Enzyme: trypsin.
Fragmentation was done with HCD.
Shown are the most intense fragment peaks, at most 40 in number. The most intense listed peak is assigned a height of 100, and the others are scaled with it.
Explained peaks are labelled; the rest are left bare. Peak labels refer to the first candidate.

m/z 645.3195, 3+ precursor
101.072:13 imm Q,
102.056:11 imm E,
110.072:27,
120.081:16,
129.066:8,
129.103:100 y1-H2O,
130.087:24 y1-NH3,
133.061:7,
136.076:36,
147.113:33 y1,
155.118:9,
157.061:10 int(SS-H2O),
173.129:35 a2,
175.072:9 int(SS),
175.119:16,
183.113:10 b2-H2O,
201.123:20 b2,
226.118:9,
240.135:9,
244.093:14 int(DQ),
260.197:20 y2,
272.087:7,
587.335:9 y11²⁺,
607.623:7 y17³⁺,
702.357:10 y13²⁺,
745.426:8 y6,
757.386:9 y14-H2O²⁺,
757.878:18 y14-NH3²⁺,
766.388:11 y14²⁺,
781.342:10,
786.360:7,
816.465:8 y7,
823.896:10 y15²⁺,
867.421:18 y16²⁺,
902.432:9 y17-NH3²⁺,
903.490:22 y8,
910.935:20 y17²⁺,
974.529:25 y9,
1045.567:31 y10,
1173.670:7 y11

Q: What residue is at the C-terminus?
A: Lysine, symbol K.

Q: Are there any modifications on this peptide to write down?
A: Yes - deamidation on N6.

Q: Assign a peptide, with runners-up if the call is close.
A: LSSDQN(+0.98)DKAASAAREELK, high, 90% or LSSDQ(+0.98)NDKAASAAREELK, very low, 5%
The fragments leave the site open.